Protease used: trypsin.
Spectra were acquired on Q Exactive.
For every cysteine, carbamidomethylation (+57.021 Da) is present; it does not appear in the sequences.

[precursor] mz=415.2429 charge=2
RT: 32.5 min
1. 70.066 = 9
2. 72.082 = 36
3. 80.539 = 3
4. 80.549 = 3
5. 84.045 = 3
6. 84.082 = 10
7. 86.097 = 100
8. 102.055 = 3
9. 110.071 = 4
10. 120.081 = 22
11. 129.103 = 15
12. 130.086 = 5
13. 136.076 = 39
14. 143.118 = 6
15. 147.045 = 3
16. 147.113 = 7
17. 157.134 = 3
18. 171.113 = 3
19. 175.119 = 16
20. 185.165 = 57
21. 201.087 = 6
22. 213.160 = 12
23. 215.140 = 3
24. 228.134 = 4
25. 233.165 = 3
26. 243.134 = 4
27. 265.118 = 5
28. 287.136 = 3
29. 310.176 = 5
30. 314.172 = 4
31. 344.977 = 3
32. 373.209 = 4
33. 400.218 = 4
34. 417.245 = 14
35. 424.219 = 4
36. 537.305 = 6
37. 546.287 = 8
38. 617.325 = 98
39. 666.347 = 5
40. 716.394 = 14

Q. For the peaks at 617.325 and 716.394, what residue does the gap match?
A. Between the peaks lies a gap of 99.069, matching valine (V), for which the residue mass is 99.068.

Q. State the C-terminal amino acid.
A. R = arginine.

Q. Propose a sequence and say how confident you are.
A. {"LVAELER": "99%"}

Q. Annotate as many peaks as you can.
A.
  72.082 V immonium
  84.045 E-H2O immonium
  86.097 L/I immonium
  102.055 E immonium
  143.118 int(VA-CO)
  171.113 int(VA)
  175.119 y_1+
  185.165 a_2+
  201.087 int(AE)
  213.160 b_2+
  215.140 int(EL-CO)
  243.134 int(EL)
  287.136 y_2-NH3+
  314.172 int(AEL)
  400.218 y_3-NH3+
  417.245 y_3+
  546.287 y_4+
  617.325 y_5+
  716.394 y_6+

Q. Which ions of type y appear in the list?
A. y1, y3, y4, y5 and y6.

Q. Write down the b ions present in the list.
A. b2.

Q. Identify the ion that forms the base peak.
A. m/z 86.097, ion L/I immonium, the immonium ion of leucine or isoleucine.

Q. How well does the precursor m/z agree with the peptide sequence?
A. The calculated m/z equals 415.2425; accordingly, the error equals +0.9 ppm.